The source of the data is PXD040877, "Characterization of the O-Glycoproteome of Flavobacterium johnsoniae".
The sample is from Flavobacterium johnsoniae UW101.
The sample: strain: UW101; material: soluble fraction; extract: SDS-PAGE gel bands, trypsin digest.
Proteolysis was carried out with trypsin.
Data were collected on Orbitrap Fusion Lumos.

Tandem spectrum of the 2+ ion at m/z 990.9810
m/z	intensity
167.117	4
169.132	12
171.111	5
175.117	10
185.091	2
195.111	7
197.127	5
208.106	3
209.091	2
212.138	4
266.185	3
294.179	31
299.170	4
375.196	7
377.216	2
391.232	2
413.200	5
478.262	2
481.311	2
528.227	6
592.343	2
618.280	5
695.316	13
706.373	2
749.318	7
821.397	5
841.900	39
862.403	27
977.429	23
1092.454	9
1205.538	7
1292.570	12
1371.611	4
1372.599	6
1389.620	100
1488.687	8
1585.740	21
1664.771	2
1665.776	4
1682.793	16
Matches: {"GLQPPVPSLDDIMNEAER": "confident"}
PTMs: none; Formula: C84H137N23O30S; Monoisotopic mass: 1979.9622 Da; Precursor mass error: -7.5 ppm; Explained intensity: 95%; Taxon: Flavobacterium johnsoniae; Residues the ladder does not order: G1-L2, N14-E15, A16-E17
Peaks accounted for:
167.117	4	internal PP-CO
169.132	12	internal PV-CO
171.111	5	b2
175.117	10	y1
185.091	2	internal PS
195.111	7	internal PP
197.127	5	internal PV
208.106	3	?
209.091	2	?
212.138	4	?
266.185	3	?
294.179	31	internal PPV
299.170	4	b3
375.196	7	y3
377.216	2	?
391.232	2	internal PPVP
413.200	5	internal PSLD
478.262	2	internal PPVPS
481.311	2	?
528.227	6	internal PSLDD
592.343	2	b6
618.280	5	y5
695.316	13	y12++
706.373	2	?
749.318	7	y6
821.397	5	?
841.900	39	y15++
862.403	27	y7
977.429	23	y8
1092.454	9	y9
1205.538	7	y10
1292.570	12	y11
1371.611	4	y12-H2O
1372.599	6	y12-NH3
1389.620	100	y12
1488.687	8	y13
1585.740	21	y14
1664.771	2	y15-H2O
1665.776	4	y15-NH3
1682.793	16	y15